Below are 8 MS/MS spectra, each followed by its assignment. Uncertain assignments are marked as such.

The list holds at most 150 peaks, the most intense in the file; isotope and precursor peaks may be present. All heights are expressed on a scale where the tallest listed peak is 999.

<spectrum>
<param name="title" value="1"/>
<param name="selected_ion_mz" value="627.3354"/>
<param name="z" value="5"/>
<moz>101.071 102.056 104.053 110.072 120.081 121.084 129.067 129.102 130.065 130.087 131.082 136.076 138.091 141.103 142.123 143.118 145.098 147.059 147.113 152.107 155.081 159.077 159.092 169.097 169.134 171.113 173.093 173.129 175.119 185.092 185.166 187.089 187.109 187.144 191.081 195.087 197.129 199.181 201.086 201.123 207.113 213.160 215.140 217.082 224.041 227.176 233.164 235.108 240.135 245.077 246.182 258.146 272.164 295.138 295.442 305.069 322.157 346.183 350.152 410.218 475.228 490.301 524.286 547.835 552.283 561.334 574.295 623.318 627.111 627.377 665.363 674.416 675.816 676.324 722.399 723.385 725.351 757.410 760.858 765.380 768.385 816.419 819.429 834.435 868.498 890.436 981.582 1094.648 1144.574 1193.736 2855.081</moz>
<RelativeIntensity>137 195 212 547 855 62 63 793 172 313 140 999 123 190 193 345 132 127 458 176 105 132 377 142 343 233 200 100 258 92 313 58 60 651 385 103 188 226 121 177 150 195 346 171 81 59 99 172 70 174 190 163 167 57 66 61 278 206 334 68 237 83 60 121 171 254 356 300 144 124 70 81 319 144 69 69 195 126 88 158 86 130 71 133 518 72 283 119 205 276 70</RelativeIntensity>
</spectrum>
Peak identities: y1 +K = 147.113, y4^3+ +GTK = 145.098, y5 +G = 490.301, y6 +A = 561.334, y7 +I = 674.416, y9 +GH = 868.498, y10 +I = 981.582, y11 +L = 1094.648, y11^2+ = 547.835, y12 +V = 1193.736, b2 +YW = 350.152, b11^2+ = 675.816, b12^2+ +V = 725.351, b13^2+ +A = 760.858, y1-H2O = 129.102, y1-NH3 = 130.087, y6-H2O^2+ = 272.164, a2 = 322.157, int(VAS-H2O) = 240.135, int(VAS) = 258.146, imm E = 102.056, imm H = 110.072, imm Y = 136.076, imm W = 159.092, b11^2+ iso1 = 676.324
Proposed peptide: YWLAEHHNIEGVASSATAVLIGHIAGGTKK selected as M+2
Conf.: 90%
Other candidates: none
PTMs: none
Observed mass: 3131.641 Da (M+2 peak)
Residues the ladder does not order: Y1-W2, L3-G11, S14-A18, G22-H23, G27-K29

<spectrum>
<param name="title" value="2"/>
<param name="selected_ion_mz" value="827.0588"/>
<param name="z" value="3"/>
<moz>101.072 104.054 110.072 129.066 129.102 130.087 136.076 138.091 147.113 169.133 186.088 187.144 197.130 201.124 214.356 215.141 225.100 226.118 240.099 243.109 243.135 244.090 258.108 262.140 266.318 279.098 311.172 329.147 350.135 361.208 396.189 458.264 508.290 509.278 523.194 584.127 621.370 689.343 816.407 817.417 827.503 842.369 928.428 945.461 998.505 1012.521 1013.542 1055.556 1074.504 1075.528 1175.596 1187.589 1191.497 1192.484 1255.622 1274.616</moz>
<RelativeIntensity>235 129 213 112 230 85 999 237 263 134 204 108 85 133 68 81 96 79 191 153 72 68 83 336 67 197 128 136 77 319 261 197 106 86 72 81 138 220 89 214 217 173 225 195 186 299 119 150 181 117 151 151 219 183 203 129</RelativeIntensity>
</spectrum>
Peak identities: y1 +K = 147.113, y3 +AE[Methyl] = 361.208, y4 +P = 458.264, y7 +EQT = 816.407, y9 +PV = 1012.521, y10 +Y = 1175.596, b2 +SH = 225.100, b4^2+ +PY = 243.109, b7 +EEV = 842.369, b10 +AYD = 1191.497, y1-H2O = 129.102, y1-NH3 = 130.087, y20-H2O^2+ = 1187.589, int(AYD) = 350.135, imm Q = 101.072, imm H = 110.072, imm Y = 136.076
Proposed peptide: SHPYEEVAYDIYPVEQTPAE[Methyl]K
Conf.: 75%
Other candidates: SHPYEEVAYDIYPIEQTPAEK (10%)
Different peptides fit this precursor.
Observed mass: 2478.155 Da

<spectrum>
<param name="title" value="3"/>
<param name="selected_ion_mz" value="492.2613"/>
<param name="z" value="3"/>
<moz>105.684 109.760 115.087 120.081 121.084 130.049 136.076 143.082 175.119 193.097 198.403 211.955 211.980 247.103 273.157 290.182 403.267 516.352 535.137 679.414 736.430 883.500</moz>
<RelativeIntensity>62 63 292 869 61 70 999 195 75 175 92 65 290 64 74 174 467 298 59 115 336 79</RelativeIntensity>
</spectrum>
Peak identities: y2 +TR[Methyl] = 290.182, y3 +I = 403.267, y4 +L = 516.352, y5 +Y = 679.414, y6 +G = 736.430, y7 +F = 883.500, b2 +AA = 143.082, y2-NH3 = 273.157, a2 = 115.087, imm F = 120.081, imm Y = 136.076, imm F iso1 = 121.084
Proposed peptide: AAAGYGTFGYLITR[Methyl]
Conf.: 75%
Other candidates: none
Observed mass: 1473.762 Da

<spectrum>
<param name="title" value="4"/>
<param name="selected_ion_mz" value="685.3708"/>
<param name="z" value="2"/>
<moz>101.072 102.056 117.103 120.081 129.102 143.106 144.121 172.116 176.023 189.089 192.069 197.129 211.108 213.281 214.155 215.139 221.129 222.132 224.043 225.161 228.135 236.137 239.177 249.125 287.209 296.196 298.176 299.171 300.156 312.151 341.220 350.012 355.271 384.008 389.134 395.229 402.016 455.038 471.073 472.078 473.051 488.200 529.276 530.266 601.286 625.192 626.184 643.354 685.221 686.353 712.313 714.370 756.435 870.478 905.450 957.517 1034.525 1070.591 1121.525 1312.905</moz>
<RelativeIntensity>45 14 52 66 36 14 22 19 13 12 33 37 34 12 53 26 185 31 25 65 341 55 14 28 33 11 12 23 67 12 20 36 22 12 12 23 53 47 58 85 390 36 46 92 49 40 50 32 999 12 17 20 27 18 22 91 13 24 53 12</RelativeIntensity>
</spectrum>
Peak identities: y4 = 530.266, y5 +L = 643.354, y6 +L = 756.435, y7 +N = 870.478, y8 +S = 957.517, y9 +I = 1070.591, b3 +GIE = 300.156, b4-H2O = 395.229, imm E = 102.056
Proposed peptide: GIEISNLLPEQ[Deamidated]R
Conf.: 75%
Other candidates: none
Observed mass: 1368.727 Da

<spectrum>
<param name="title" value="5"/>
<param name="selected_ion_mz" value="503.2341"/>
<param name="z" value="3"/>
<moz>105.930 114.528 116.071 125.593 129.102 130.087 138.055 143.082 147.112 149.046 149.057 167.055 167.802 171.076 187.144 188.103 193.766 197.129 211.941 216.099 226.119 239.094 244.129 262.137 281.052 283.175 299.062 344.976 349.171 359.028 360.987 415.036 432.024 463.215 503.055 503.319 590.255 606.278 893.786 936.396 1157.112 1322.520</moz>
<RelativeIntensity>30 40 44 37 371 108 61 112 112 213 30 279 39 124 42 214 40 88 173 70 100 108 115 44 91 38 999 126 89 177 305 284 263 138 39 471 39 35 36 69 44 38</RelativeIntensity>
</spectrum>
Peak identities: y1 +K = 147.112, y2 +D = 262.137, y3 +S = 349.171, y4 +N = 463.215, y5 +E[Methyl] = 606.278, y8 +DNT = 936.396, y10^2+ +DK = 590.255, b2 +NT = 216.099, y1-H2O = 129.102, y1-NH3 = 130.087, y2-H2O = 244.129, a2 = 188.103
Proposed peptide: NTLDKDNTE[Methyl]NSDK
Conf.: 80%
Other candidates: NTLDKD[Methyl]NTENSDK (5%)
Localization is not certain.
Observed mass: 1506.680 Da

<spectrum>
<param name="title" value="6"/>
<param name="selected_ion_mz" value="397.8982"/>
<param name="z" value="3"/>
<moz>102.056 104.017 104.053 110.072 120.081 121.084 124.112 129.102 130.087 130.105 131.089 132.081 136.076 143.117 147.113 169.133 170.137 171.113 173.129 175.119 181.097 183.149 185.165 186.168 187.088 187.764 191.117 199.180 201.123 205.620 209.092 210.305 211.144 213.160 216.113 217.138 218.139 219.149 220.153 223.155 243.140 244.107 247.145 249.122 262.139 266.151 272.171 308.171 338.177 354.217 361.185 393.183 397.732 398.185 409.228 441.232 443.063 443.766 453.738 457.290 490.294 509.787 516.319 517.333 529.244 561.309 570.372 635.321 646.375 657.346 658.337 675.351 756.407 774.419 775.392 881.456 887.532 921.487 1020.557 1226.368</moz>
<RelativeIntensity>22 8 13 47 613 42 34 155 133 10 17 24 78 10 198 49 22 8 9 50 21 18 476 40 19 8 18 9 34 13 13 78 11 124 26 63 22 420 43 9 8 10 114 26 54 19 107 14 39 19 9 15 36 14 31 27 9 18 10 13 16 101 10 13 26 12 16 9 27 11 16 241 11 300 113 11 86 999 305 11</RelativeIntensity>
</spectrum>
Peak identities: no assignments
Proposed peptide: not identified
Observed mass: 1190.673 Da

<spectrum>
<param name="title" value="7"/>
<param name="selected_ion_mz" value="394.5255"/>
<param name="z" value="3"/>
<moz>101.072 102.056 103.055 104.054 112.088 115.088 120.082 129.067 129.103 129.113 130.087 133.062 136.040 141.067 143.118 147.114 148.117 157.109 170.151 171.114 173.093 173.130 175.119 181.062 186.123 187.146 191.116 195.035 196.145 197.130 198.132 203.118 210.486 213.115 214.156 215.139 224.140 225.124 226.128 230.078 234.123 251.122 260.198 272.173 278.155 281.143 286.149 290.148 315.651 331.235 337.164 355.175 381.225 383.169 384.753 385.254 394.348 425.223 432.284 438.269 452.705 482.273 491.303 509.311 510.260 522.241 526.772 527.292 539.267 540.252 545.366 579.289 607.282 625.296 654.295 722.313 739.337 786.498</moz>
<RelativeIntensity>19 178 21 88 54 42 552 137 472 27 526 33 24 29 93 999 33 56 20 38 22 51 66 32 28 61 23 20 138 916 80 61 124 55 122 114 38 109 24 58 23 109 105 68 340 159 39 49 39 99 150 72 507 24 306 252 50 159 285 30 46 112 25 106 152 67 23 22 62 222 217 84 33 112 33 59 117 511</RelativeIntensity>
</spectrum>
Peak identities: y1 +K = 147.114, y2 +M = 278.155, y3 +F = 425.223, y3^2+ = 213.115, y4 +N = 539.267, y5 +N[Deamidated] = 654.295, y1-H2O = 129.103, y1-NH3 = 130.087, y4-NH3 = 522.241, y6-H2O^2+ = 383.169, b2-H2O = 225.124, b3-H2O = 381.225, b3-H2O^2+ = 191.116, b5-H2O = 625.296, b6-H2O = 739.337, a1 = 102.056, a2 = 215.139, int(N[Deamidated]N) = 230.078, imm M = 104.054, imm R-NH3 = 112.088, imm F = 120.082, imm R = 129.113, y1 iso1 = 148.117, b2-H2O iso1 = 226.128
Proposed peptide: ELREN[Deamidated]NFMK
Conf.: 70%
Other candidates: ELRENN[Deamidated]FMK (30%)
Localization is not certain.
Observed mass: 1180.555 Da

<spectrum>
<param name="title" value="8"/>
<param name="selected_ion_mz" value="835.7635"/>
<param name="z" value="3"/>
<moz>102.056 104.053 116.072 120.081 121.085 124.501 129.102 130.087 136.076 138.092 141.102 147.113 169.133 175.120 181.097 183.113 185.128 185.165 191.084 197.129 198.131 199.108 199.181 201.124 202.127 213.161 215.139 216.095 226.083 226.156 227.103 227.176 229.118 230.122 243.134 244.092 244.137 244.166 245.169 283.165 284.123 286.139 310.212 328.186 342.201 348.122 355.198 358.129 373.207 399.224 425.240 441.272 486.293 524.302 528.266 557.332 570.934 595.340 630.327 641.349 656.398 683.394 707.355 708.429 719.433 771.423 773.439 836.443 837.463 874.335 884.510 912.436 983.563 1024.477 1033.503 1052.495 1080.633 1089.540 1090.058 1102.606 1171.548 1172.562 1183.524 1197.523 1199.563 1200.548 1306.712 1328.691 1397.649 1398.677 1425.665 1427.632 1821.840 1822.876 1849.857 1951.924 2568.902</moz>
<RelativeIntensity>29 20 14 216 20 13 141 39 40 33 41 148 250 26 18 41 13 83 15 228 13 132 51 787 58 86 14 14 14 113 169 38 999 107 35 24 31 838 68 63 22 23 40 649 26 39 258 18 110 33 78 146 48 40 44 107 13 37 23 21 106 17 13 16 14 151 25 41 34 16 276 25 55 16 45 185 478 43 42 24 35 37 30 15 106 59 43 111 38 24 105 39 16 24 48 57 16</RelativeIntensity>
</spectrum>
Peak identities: y1 +K = 147.113, y2 +P = 244.166, y3 +E = 373.207, y4 +I = 486.293, y5 +A = 557.332, y6 +V = 656.398, y7 +D = 771.423, y8 +I = 884.510, y9 +V = 983.563, y10 +P = 1080.633, y12 +PE = 1306.712, y16 = 1822.876, y17 +E = 1951.924, y19^2+ +IL = 1089.540, b2 +DL = 229.118, b3 +V = 328.186, b4 +I = 441.272, b6 +LE = 683.394, b9 +SME[Cation:Na] = 1052.495, b10 +F = 1199.563, b12 +PE = 1425.665, y1-H2O = 129.102, y1-NH3 = 130.087, y2-H2O = 226.156, y3-H2O = 355.198, a2 = 201.124, int(PV-CO) = 169.133, int(AI) = 185.128, int(LV-CO) = 185.165, int(PV) = 197.129, int(PE-CO) = 199.108, int(IL-CO) = 199.181, int(LV) = 213.161, int(LE-CO) = 215.139, int(PE) = 227.103, int(IL) = 227.176, int(LE) = 243.134, int(DVA) = 286.139, int(PVI) = 310.212, int(ESM) = 348.122, int(IDVA) = 399.224, int(PVID) = 425.240, imm E = 102.056, imm M = 104.053, imm F = 120.081, imm F iso1 = 121.085, int(PV) iso1 = 198.131, a2 iso1 = 202.127, b2 iso1 = 230.122, y2 iso1 = 245.169
Proposed peptide: DLVILESMEFPEPVIDVAIEPK with a sodium ion in place of a proton (+21.982 Da); the site is not settled
Conf.: 90%
Other candidates: none
Observed mass: 2504.269 Da

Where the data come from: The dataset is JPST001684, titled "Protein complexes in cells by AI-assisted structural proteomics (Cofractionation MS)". The sample was taken from Bacillus subtilis subsp. subtilis str. 168. Digestion: trypsin. Acquisition instrument: Q Exactive.